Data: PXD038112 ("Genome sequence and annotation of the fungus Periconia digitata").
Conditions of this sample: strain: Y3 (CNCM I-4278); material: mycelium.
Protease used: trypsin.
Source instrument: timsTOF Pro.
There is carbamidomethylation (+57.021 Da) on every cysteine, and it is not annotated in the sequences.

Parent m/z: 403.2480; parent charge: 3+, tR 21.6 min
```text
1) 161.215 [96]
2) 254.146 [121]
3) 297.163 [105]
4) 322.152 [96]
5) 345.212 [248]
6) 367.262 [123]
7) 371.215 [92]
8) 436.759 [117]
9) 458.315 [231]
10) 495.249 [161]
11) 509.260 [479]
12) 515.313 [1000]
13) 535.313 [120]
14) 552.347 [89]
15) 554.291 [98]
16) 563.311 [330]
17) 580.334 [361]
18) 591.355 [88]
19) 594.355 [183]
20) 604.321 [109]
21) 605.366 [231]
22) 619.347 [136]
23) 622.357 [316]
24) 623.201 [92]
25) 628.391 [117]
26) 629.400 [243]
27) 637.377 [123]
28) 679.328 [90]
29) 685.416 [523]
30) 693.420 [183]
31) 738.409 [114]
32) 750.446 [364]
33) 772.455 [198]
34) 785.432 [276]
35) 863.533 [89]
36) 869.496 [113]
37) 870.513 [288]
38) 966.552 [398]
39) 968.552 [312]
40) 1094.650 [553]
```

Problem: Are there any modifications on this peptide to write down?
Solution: No.

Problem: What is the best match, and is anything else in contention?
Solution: LKPPSGLGLPTK
ID confidence: 0.99

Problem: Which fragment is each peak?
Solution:
y3 345.212
y5 515.313
a6 552.347
b6-NH3 563.311
b6 580.334
y6 628.391
y7 685.416
b7 693.420
b8 750.446
y8 772.455
b9 863.533
y9 869.496
y10 966.552
y11 1094.650

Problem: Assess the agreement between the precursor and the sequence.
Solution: Since the calculated m/z is 403.2518, the error works out to -9.5 ppm.

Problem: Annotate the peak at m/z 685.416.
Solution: That peak, m/z 685.416, is y7: the last 7 residues (GLGLPTK), charge 1+.

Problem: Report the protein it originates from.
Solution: Aconitate hydratase, mitochondrial (PDIGIT_LOCUS11642, A0A9W4UKW9), residues 524 to 535.